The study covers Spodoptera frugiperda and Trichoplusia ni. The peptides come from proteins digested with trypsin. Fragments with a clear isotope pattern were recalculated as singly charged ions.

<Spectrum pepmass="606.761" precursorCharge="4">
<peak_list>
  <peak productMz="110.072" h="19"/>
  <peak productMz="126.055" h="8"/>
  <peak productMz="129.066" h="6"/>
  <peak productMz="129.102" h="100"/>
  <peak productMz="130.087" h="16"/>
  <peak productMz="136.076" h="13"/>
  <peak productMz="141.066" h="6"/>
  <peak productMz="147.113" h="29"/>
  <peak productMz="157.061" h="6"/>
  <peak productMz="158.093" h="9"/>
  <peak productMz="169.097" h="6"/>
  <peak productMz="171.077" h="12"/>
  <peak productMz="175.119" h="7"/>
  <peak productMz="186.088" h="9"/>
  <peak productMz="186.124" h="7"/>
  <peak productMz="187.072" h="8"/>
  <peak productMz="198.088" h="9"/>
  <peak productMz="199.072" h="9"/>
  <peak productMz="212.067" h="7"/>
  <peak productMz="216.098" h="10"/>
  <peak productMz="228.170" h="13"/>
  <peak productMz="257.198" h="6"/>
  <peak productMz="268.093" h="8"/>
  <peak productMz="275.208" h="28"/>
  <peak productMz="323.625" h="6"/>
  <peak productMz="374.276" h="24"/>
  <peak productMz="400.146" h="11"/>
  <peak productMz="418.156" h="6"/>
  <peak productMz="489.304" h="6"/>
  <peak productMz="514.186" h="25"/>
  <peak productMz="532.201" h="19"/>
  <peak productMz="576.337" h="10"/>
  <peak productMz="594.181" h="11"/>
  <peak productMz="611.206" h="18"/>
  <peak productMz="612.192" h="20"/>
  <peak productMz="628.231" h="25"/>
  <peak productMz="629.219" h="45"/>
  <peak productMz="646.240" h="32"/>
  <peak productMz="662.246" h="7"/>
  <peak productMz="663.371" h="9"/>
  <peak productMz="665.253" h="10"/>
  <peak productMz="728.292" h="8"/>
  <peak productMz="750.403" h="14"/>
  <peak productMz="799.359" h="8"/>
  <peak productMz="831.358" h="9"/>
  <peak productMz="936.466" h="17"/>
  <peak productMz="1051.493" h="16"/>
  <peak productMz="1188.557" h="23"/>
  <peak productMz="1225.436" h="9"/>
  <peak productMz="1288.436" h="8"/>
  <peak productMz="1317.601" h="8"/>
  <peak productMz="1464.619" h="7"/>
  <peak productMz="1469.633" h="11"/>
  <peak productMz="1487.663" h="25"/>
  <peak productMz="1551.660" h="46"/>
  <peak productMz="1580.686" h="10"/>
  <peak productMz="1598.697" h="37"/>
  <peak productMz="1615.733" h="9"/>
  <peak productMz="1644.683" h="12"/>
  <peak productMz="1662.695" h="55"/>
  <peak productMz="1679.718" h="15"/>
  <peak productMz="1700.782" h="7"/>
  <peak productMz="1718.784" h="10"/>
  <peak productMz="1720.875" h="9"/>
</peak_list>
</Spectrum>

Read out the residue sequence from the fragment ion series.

The neutral mass is 2423.015 Da for the 4+ precursor at m/z 606.761.

We read the y series from the C-terminus, starting from water plus a proton (19.018):
y1 147.113: +128.095 = K
y2 275.208: +128.095 = K
y3 374.276: +99.068 = V
y4 489.304: +115.028 = D
y5 576.337: +87.033 = S
y6 663.371: +87.034 = S
y7 750.403: +87.032 = S
y 936.466: +186.063 = a gap that may be W, or A + D, or E + G (this step gives no order)
y 1051.493: +115.027 = D
y 1188.557: +137.064 = H
y 1317.601: +129.044 = E
y 1464.619: +147.018 = M(+15.99)
y 1551.660: +87.041 = S
y 1679.718: +128.058 = Q
Step from the final y ion to the whole peptide (MH+): 744.30 = an unread stretch

Starting from a proton (1.007), the b series reads from the N-terminus:
b2 216.098: +215.091 = a gap that may be N + T, or Q + S (this step gives no order)
b4 418.156: +202.058 = a gap that may be A + M, or D + S (this step gives no order)
b5 532.201: +114.045 = N
b6 646.240: +114.039 = N

Joining the ladders at b 646.240 and y 1679.718: 99.07 = V

Together the steps give {215.091}{202.058}NNVQSM[Oxidation]EHD{186.063}SSSDVKK, with each open stretch written as its mass.

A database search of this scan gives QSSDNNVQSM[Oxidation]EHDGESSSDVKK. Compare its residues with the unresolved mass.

The gap of 215.091 is QS, calculated 215.091.
The gap of 202.058 is SD, calculated 202.059.
The gap of 186.063 is GE, calculated 186.064.
Peptide mass: 2423.014 Da (calculated).

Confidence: confident
Ion assignments:
| m/z | ion |
|---|---|
| 129.10 | y1-H2O |
| 1662.70 | y15-NH3 |
| 1551.66 | y14 |
| 629.22 | b6-NH3 |
| 646.24 | b6 |
| 147.11 | y1 |
| 275.21 | y2 |
| 514.19 | b5-H2O |
| 1487.66 | y14-CH4SO |
| 628.23 | b6-H2O |
| 374.28 | y3 |
| 1188.56 | y11 |
| 110.07 | H immonium |
| 532.20 | b5 |
| 936.47 | y9 |
| 1051.49 | y10 |
| 130.09 | y1-NH3 |
| 1679.72 | y15 |
| 750.40 | y7 |
| 228.17 | internal VK |
| 400.15 | b4-H2O |
| 216.10 | b2 |
| 576.34 | y5 |
| 663.37 | y6 |
| 199.07 | b2-NH3 |
| 198.09 | b2-H2O |
| 831.36 | y15-H2O++ |
| 1317.60 | y12 |
| 187.07 | internal GE |
| 728.29 | b7-NH3 |
| 1464.62 | y13 |
| 257.20 | y2-H2O |
| 489.30 | y4 |
| 418.16 | b4 |